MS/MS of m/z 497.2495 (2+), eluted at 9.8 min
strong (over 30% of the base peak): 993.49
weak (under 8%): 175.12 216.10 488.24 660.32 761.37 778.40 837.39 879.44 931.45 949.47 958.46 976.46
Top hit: NTTGTGRMR 90%
Modifications: none; Chemical formula: C37H68N16O14S; Precursor mass error: +2.3 ppm; Matched intensity: 90%; Bonds covered: 3 of 8; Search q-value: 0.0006; Source protein: Large ribosomal subunit protein eL37 (RPL37, P61927); Location: 57-65; Taxon: Homo sapiens; Precursor neutral mass: 992.484 Da
Annotated peaks:
- y1, 175.12
- y7, 778.40
- y8, 879.44
- b2, 216.10
- y6-17, 660.32
- y7-17, 761.37
- precursor-18^2, 488.24
- precursor, 993.49

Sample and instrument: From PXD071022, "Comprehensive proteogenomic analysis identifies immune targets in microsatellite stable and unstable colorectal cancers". Biological source: Homo sapiens. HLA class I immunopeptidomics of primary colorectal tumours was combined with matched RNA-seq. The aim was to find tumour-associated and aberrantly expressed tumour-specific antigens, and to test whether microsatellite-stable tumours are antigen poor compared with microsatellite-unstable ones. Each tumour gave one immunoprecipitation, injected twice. Conditions of this sample: material: primary tumor tissue (colon); clinical group: colorectal adenocarcinoma; extract: HLA class I peptides (W6/32 immunoprecipitation). The workflow contained no protease digestion step. Note that the instrument was Orbitrap Ascend.